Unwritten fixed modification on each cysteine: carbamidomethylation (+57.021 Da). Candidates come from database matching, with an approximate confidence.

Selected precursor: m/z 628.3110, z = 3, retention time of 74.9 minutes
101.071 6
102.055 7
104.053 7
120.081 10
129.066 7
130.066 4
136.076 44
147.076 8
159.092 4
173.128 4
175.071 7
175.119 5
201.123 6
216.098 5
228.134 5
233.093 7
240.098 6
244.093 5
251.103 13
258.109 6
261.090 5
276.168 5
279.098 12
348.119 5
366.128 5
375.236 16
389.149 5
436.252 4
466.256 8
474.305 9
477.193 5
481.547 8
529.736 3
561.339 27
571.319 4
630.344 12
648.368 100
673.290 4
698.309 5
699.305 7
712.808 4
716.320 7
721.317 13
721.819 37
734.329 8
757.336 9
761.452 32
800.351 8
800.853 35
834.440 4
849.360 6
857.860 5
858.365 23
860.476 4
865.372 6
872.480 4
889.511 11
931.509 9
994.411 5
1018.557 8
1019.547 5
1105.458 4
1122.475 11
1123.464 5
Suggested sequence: SSSSQGSLMEQISSVVTR (99%)
Modified residues: none
Molecular formula: C75H131N23O31S
Calculated monoisotopic mass: 1881.9102 Da
Error: +0.5 ppm
Intensity explained: 51%
Bond coverage: 12 of 17
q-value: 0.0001
Protein match: Metabotropic glutamate receptor 5 (Grm5, P31424)
Neutral mass: 1881.911 Da
Interpreted peaks:
101.071 6 imm. Q
102.055 7 imm. E
104.053 7 imm. M
120.081 10 none
129.066 7 none
130.066 4 none
136.076 44 none
147.076 8 a2
159.092 4 none
173.128 4 SL-CO internal
175.071 7 b2
175.119 5 y1
201.123 6 SL internal
216.098 5 SQ internal
228.134 5 none
233.093 7 none
240.098 6 EQ-H2O internal
244.093 5 b3-H2O
251.103 13 none
258.109 6 EQ internal
261.090 5 ME internal
276.168 5 y2
279.098 12 none
348.119 5 none
366.128 5 none
375.236 16 y3
389.149 5 MEQ internal
436.252 4 y8-H2O 2+
466.256 8 none
474.305 9 y4
477.193 5 b5
481.547 8 none
529.736 3 none
561.339 27 y5
571.319 4 none
630.344 12 none
648.368 100 y6
673.290 4 none
698.309 5 none
699.305 7 none
712.808 4 none
716.320 7 b8-H2O
721.317 13 none
721.819 37 none
734.329 8 b8
757.336 9 none
761.452 32 y7
800.351 8 none
800.853 35 none
834.440 4 none
849.360 6 none
857.860 5 none
858.365 23 none
860.476 4 none
865.372 6 b9
872.480 4 y8-NH3
889.511 11 y8
931.509 9 none
994.411 5 b10
1018.557 8 y9
1019.547 5 none
1105.458 4 b11-NH3
1122.475 11 b11
1123.464 5 none

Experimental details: The material is from Rattus norvegicus. Enzyme: trypsin. Fragmentation = HCD.